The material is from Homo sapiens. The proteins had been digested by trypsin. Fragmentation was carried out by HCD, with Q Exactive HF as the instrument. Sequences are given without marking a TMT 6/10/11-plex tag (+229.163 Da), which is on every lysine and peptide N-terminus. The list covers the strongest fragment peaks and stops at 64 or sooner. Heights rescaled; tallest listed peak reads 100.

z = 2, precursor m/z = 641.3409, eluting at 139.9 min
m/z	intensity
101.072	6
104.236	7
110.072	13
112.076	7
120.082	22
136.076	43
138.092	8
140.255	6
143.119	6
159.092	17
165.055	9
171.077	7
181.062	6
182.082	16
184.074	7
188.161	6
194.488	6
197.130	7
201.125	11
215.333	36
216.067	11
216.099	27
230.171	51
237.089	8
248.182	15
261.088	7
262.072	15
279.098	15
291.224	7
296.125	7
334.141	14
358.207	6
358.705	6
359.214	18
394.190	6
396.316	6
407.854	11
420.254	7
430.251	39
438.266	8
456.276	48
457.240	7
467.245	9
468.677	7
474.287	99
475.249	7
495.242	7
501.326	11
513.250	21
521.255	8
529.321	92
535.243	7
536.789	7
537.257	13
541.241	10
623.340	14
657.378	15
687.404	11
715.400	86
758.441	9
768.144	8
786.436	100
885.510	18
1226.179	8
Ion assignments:
immonium Y	136.076
immonium W	159.092
y(1)	182.082
internal VT	201.125
internal TN	216.099
cleaved tag	230.171
y(2)-NH3	279.098
y(2)	296.125
b(1)	359.214
b(2)	430.251
a(3)	501.326
b(3)	529.321
a(4)	687.404
b(4)	715.400
a(5)	758.441
b(5)	786.436
b(6)	885.510
Proposed peptide: EAVWAVTNY
Match confidence: 0.99
PTMs: only the fixed ones
Calculated mass: 1280.6604 Da
Error: +5.3 ppm
Explained intensity: 49%
Backbone bonds with an ion: 8 of 8
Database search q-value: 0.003
Taxon: Homo sapiens
Neutral mass: 1280.667 Da
Peptide ends: one end was not made by the enzyme